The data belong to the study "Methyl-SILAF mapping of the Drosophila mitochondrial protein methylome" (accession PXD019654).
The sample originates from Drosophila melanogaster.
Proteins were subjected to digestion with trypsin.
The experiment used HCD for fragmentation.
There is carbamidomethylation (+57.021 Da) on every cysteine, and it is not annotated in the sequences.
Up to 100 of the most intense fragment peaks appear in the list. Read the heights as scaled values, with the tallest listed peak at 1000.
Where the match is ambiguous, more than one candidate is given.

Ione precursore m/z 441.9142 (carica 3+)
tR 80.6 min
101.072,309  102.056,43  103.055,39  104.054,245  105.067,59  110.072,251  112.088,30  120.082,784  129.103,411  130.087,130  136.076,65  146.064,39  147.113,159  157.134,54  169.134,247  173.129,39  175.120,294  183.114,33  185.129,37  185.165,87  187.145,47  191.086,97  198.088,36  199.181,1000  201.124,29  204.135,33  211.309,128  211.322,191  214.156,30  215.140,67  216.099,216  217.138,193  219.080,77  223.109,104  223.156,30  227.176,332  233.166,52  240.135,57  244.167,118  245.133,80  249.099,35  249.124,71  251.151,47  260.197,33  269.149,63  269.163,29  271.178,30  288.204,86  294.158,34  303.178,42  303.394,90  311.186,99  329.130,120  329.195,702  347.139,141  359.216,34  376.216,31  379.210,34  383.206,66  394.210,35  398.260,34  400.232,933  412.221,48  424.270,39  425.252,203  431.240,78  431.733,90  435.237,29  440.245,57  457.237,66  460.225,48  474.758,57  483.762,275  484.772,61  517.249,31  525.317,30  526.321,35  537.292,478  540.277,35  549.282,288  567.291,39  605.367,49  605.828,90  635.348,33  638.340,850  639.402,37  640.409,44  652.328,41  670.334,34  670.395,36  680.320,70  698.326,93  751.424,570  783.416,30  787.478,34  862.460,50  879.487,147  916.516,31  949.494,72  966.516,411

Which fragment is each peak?
101.072: imm. Q; 104.054: imm. M; 110.072: imm. H; 112.088: imm. R-NH3; 175.120: y1; 187.145: LT-CO internal; 191.086: MS-CO internal; 198.088: SQ-H2O internal; 199.181: a2; 215.140: LT internal; 216.099: SQ internal; 217.138: LM-CO internal; 219.080: MS internal; 227.176: b2; 245.133: LM internal; 269.149: y4^2; 303.178: y2; 329.130: MSQ-H2O internal; 347.139: MSQ internal; 376.216: y6^2; 383.206: y3-NH3; 400.232: y3; 431.240: y7-H2O^2; 431.733: y7-NH3^2; 440.245: y7^2; 460.225: LMSQ internal; 474.758: y8-H2O^2; 483.762: y8^2; 537.292: y4; 540.277: y9-H2O^2; 549.282: y9^2; 605.828: y10^2; 638.340: y5; 751.424: y6; 862.460: y7-NH3; 879.487: y7; 949.494: y8-NH3; 966.516: y8

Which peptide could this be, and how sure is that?
ILMSQLTHPQR - 99%

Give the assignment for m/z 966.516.
At m/z 966.516 the ion is y8, which denotes the last 8 residues (SQLTHPQR), charge 1+.